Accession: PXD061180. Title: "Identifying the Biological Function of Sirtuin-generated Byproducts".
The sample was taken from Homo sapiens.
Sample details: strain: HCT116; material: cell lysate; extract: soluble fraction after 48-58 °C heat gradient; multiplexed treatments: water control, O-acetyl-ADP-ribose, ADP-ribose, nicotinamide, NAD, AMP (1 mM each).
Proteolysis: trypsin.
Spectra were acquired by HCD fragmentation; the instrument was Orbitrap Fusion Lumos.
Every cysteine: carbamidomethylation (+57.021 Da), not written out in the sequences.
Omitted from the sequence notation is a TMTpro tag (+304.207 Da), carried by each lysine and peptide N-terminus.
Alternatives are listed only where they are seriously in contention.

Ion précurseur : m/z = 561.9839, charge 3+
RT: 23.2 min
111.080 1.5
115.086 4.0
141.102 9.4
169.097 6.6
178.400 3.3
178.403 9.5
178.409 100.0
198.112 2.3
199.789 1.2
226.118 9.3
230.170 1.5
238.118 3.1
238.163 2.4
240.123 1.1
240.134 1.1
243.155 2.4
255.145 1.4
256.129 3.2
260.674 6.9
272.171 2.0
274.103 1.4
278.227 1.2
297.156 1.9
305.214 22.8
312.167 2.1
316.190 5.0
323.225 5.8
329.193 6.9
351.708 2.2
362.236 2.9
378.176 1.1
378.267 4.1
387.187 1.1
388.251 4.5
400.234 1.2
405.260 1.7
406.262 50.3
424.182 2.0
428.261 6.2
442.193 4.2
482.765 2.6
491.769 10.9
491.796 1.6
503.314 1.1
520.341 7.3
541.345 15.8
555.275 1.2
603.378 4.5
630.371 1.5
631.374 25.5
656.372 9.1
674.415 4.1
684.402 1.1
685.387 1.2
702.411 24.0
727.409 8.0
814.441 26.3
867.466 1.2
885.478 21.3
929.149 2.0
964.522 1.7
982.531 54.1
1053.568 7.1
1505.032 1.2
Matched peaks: AP-CO internal (141.102); AP internal (169.097); PQ internal (226.118); PAS-H2O internal (238.118); APA internal (240.134); y2-NH3 (255.145); PAS internal (256.129); y2 (272.171); SAN[Deamidated] internal (274.103); PQA internal (297.156); whole tag (305.214); y3-NH3 (312.167); y3 (329.193); a1 (378.267); SAN[Deamidated]L internal (387.187); b1 (406.262); y4 (428.261); PASAN[Deamidated] internal (442.193); y10-H2O(2+) (482.765); y10(2+) (491.769); b2 (503.314); y5 (541.345); PASAN[Deamidated]L internal (555.275); a3 (603.378); b3 (631.374); y6 (656.372); a4 (674.415); b4-H2O (684.402); b4-NH3 (685.387); b4 (702.411); y7 (727.409); y8 (814.441); y9-H2O (867.466); y9 (885.478); y10-H2O (964.522); y10 (982.531); y11 (1053.568)
Candidate peptides: {"TPQAPASAN[Deamidated]LVGPR": "near certain"}
Modifications: deamidation on N9
Elemental formula: C67[13C]7H123N19[15N]2O23
Calculated monoisotopic mass: 1682.9276 Da
Precursor error: +1.3 ppm
Matched intensity: 67%
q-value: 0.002
Organism: Homo sapiens
Observed mass: 1682.930 Da
Order not fixed by the main ion series: P13-R14